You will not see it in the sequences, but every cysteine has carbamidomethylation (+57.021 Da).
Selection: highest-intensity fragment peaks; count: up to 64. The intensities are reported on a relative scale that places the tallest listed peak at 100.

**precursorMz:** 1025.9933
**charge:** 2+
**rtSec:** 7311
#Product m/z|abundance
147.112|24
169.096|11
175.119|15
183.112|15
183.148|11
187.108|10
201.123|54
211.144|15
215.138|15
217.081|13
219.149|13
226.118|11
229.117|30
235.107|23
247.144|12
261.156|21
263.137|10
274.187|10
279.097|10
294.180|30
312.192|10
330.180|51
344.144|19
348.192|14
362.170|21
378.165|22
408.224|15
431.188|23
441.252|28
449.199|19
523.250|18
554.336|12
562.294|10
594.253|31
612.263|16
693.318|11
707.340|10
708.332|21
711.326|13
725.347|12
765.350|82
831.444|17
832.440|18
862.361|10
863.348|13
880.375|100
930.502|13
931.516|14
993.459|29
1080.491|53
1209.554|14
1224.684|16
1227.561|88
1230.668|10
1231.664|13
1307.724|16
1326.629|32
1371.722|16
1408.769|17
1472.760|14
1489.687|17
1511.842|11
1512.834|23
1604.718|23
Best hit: ISFVDYVFSLN(+0.98)GGQN(+0.98)FNK 98%
Monoisotopic mass: 2049.9684 Da; Precursor mass error: +1.8 ppm; Explained intensity: 62%; Order taken from the database: I1-S2, G13-Q14
Fragment annotation: y1 at 147.11 | b2-H2O at 183.11 | b2 at 201.12 | internal FV-CO at 219.15 | internal LN(+0.98) at 229.12 | internal SF at 235.11 | internal FV at 247.14 | y2 at 261.16 | internal YV at 263.14 | internal DY at 279.10 | b3-H2O at 330.18 | b3 at 348.19 | internal FVD at 362.17 | internal VDY at 378.17 | y3 at 408.22 | internal SFVD at 449.20 | y4 at 523.25 | b6-H2O at 707.34 | y6 at 708.33 | b6 at 725.35 | y7 at 765.35 | y8-NH3 at 863.35 | y8 at 880.38 | y9 at 993.46 | y10 at 1080.49 | y11-H2O at 1209.55 | y11 at 1227.56 | y12 at 1326.63 | y13 at 1489.69 | y14 at 1604.72

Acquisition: Protein digestion was performed with trypsin. How were the spectra acquired? On Q Exactive Plus, using HCD.